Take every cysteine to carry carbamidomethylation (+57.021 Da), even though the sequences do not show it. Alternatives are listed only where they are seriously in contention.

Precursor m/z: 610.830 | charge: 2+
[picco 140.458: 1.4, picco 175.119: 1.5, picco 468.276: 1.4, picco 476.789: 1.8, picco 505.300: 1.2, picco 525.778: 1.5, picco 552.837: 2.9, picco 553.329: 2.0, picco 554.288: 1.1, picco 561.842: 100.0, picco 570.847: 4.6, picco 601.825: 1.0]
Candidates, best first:
1) LGPGTRLS[Phospho]LAR: uncertain
2) LGPGT[Phospho]RLSLAR: outside chance
Too few site-determining ions to place the modification firmly.
Protein match: Glial fibrillary acidic protein (GFAP, P14136)
Taxon: Homo sapiens
Measured neutral mass: 1219.645 Da
Matched peaks under the best match: 175.119 (y1), 476.789 (y9-H3PO4(2+)), 505.300 (y10-H3PO4(2+)), 525.778 (y9(2+)), 554.288 (y10(2+)), 561.842 (precursor-H3PO4(2+)), 601.825 (precursor-H2O(2+))

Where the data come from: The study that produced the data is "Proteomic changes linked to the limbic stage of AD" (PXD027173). This one is from Homo sapiens. Conditions of this sample: material: brain tissue, entorhinal cortex; clinical group: Alzheimer's disease (Braak stage III-IV); extract: Fe(III)-IMAC phosphopeptide enrichment. Protein cleavage by trypsin. Spectra were acquired by HCD fragmentation; the instrument was Q Exactive HF.